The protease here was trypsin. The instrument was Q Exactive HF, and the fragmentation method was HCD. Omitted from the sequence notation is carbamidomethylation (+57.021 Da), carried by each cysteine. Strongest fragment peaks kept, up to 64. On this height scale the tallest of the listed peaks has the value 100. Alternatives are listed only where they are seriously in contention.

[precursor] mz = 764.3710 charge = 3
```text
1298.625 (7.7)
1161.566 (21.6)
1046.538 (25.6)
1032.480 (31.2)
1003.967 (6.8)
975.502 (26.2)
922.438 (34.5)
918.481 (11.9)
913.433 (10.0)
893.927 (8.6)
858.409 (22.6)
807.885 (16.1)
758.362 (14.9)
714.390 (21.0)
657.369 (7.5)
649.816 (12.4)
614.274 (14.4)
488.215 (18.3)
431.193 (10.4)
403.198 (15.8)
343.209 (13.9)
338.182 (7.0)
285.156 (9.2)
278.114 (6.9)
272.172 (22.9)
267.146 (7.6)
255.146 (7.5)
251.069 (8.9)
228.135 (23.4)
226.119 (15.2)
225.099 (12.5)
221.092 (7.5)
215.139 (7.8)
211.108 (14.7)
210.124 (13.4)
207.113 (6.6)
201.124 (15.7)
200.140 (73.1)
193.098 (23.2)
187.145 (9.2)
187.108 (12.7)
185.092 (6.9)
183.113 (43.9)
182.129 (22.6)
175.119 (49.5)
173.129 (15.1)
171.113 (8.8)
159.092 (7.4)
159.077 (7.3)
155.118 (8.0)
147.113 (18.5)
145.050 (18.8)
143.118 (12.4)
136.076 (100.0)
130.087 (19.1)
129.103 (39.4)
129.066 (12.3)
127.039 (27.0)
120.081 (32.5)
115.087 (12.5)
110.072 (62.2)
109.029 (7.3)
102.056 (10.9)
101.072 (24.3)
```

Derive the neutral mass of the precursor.
The m/z less the proton mass (1.00728), all multiplied by 3, is 2290.091 Da.

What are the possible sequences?
QVGYGATGTGTHDAGGFGGSGIAPR
Match confidence: 99%
Close rivals: n/a

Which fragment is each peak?
* 101.072 = a(1)
* 110.072 = imm. H
* 120.081 = imm. F
* 129.066 = internal GA
* 136.076 = imm. Y
* 143.118 = internal GI-CO
* 159.077 = internal TG
* 171.113 = internal GI
* 175.119 = y(1)
* 193.098 = internal GY-CO
* 200.140 = a(2)
* 210.124 = b(2)-H2O
* 211.108 = b(2)-NH3
* 221.092 = internal GY
* 228.135 = b(2)
* 255.146 = y(2)-NH3
* 267.146 = b(3)-H2O
* 272.172 = y(2)
* 278.114 = internal GYG
* 285.156 = b(3)
* 343.209 = y(3)
* 431.193 = b(4)-NH3
* 488.215 = b(5)-NH3
* 614.274 = b(13)-H2O++
* 649.816 = y(14)++
* 657.369 = y(7)
* 714.390 = y(8)
* 758.362 = parent-H2O+++
* 807.885 = y(18)++
* 858.409 = y(19)++
* 893.927 = y(20)++
* 913.433 = y(21)-H2O++
* 918.481 = y(10)
* 922.438 = y(21)++
* 975.502 = y(11)
* 1003.967 = y(22)++
* 1032.480 = y(23)++
* 1046.538 = y(12)
* 1161.566 = y(13)
* 1298.625 = y(14)